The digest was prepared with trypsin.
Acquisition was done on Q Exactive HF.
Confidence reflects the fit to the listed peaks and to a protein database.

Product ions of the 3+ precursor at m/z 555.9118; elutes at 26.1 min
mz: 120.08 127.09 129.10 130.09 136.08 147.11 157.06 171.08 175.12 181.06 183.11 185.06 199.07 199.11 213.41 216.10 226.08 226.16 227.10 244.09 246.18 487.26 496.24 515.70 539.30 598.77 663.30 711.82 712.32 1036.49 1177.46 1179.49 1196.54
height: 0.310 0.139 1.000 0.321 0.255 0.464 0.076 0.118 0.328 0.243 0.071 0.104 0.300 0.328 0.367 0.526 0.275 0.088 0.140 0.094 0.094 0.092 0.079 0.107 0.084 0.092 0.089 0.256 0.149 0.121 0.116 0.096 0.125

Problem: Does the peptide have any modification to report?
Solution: Yep: carbamidomethylation on C5.

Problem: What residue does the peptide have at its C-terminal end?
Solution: Lysine (K)

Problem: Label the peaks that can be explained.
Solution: 147.11: y1; 246.18: y2; 1036.49: y8; 1196.54: y9; 598.77: y9^2+; 663.30: y10^2+; 711.82: y11^2+; 244.09: b2; 129.10: y1-H2O; 130.09: y1-NH3; 226.08: b2-H2O; 216.10: a2; 199.11: int(EP-CO); 227.10: int(EP); 120.08: F immonium

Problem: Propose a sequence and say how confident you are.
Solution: NEPEC(cam)DENREFVK
Chance of being right: 99%